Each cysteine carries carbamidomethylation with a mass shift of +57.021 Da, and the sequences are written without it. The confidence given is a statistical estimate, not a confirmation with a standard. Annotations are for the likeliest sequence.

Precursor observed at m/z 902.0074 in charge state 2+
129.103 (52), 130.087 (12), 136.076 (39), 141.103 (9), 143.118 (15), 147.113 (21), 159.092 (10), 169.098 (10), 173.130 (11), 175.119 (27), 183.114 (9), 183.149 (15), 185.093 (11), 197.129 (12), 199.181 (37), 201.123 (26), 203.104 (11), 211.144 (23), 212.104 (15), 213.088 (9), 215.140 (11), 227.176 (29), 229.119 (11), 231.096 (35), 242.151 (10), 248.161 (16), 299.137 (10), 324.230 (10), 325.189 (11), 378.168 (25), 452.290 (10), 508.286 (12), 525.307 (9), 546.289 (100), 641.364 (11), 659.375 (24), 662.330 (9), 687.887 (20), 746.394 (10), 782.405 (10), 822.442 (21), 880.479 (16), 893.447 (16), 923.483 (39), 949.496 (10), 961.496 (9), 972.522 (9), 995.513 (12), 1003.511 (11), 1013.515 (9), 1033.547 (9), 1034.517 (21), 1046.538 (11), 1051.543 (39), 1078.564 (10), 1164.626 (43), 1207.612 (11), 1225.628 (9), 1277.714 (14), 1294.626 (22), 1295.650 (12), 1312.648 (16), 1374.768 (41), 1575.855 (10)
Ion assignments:
- 147.113: y1
- 248.161: y2
- 546.289: y5
- 659.375: y6
- 822.442: y7
- 923.483: y8
- 1051.543: y9
- 1164.626: y10
- 1277.714: y11
- 1374.768: y12
- 687.887: y12 2+
- 1575.855: y14
- 227.176: b2
- 525.307: b5
- 129.103: y1-H2O
- 130.087: y1-NH3
- 641.364: y6-H2O
- 1034.517: y9-NH3
- 199.181: a2
- 173.130: int. LS-CO
- 183.114: int. LS-H2O
- 183.149: int. PL-CO
- 201.123: int. LS
- 211.144: int. PL
- 212.104: int. NP
- 242.151: int. LQ
- 299.137: int. SNP
- 324.230: int. PLL
- 325.189: int. NPL
- 452.290: int. PLLQ
- 136.076: imm. Y
Proposed peptides:
#1 LLSNPLLQTYLPNSTK with an M+1 precursor (0.90)
Calculated monoisotopic mass: 1800.9985 Da | Cleavages seen: 11 of 15 | From protein: Protein HID1 (HID1, Q8IV36) | Protein positions: 348-363 | Taxon: Homo sapiens | Residues whose order the peaks leave open: S3-N4, P12-S14

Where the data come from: The sample material stems from Homo sapiens. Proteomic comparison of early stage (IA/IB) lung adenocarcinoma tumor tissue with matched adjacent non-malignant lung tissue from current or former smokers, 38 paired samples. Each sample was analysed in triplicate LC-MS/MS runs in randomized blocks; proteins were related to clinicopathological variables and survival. Experimental condition: material: lung tissue; clinical group: lung adenocarcinoma tumor; method: nanoLC-MS/MS, Q Exactive Plus, data-dependent, label-free. Peptides were produced with trypsin as the protease. Peptides were fragmented with HCD.